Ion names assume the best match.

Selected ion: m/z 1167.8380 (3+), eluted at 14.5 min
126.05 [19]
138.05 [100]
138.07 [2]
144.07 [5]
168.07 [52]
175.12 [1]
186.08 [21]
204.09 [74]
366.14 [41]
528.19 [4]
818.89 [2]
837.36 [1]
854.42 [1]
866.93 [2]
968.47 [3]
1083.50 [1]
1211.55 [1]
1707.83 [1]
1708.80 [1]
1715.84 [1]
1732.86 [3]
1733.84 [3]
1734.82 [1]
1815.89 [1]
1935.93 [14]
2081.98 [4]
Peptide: unknown
Neutral mass: 3500.492 Da

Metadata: Single run from the rat cardiomyoblast cell line H9c2, labelled GA. The protein sample was treated with trypsin for digestion. Spectra were acquired by HCD fragmentation.